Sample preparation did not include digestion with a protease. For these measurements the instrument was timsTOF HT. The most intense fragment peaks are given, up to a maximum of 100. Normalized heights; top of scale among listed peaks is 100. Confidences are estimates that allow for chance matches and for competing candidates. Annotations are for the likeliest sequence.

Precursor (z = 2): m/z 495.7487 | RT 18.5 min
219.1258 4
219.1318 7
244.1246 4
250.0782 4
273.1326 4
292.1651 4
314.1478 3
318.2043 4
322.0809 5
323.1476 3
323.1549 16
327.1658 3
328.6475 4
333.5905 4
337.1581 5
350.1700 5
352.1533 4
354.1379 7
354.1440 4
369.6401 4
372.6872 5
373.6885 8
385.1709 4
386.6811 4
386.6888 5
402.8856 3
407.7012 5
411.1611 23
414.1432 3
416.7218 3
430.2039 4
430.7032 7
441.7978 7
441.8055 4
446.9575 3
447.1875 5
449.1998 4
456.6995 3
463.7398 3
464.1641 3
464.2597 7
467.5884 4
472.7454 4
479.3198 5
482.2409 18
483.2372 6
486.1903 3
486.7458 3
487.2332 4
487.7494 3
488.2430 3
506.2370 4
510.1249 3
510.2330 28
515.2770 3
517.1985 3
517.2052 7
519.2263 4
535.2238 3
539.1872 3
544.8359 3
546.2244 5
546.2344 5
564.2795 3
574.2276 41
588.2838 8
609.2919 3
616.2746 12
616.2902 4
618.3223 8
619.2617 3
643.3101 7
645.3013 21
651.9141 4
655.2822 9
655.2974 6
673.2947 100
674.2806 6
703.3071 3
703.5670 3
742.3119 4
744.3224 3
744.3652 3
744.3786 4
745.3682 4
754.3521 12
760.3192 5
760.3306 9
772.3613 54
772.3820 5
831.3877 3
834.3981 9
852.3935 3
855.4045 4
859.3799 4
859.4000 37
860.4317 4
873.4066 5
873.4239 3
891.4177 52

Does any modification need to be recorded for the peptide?
No modification to report.

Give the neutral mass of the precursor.
In daltons, 989.483, from (m/z − 1.00728) × 2.

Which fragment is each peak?
- 219.1318: y2 +SI
- 318.2043: y3 +V
- 618.3223: y5 +HY
- 834.3981: y7 +SE
- 891.4177: y8 +G
- 244.1246: b3 +VGS
- 510.2330: b5 +EH
- 673.2947: b6 +Y
- 772.3613: b7 +V
- 386.6811: b7 2+
- 859.4000: b8 +S
- 430.2039: b8 2+
- 873.4066: y8-H2O
- 655.2822: b6-H2O
- 754.3521: b7-H2O
- 645.3013: a6
- 744.3652: a7
- 486.7458: parent-H2O 2+
- 487.2332: parent-NH3 2+
- 350.1700: int. YVS
- 354.1379: int. SEH
- 411.1611: int. GSEH
- 517.2052: int. SEHY

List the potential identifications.
VGSEHYVSI
Chance of being right: 99%